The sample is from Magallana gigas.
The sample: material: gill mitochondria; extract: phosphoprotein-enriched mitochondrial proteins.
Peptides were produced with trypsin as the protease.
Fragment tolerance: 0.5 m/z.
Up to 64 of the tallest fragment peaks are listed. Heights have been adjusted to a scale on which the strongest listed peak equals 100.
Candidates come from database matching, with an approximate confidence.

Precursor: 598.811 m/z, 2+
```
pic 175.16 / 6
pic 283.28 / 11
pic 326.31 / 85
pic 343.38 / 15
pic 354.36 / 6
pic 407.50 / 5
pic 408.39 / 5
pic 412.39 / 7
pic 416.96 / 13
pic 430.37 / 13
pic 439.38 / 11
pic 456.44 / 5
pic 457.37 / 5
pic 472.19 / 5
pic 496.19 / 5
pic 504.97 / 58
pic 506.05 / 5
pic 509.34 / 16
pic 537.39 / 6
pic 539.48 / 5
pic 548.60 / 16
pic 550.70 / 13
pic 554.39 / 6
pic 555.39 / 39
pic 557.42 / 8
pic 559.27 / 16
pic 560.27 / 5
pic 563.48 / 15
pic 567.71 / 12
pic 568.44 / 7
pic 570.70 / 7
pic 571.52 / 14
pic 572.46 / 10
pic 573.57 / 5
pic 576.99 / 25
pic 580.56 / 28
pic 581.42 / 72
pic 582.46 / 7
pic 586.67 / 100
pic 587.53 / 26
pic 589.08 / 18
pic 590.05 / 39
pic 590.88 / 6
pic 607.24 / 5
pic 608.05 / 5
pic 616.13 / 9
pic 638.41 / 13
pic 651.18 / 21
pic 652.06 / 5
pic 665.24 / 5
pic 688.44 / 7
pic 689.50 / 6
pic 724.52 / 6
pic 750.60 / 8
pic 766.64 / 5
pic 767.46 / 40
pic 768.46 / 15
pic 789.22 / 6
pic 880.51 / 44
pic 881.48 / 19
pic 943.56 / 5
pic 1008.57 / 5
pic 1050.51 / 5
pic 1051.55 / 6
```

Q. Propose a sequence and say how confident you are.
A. TSKLEETFNK (prob. 0.99)

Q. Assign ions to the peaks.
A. y3 408.39, b4-H2O 412.39, b4 430.37, y8++ 504.97, y4 509.34, y9++ 548.60, b5 559.27, b5 13C 560.27, parent-H2O++ 590.05, y5 638.41, b6 688.44, y6 767.46, y6 13C 768.46, y7 880.51, y7 13C 881.48, y8 1008.57, b9 1050.51

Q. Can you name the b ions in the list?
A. b4, b5, b6 and b9.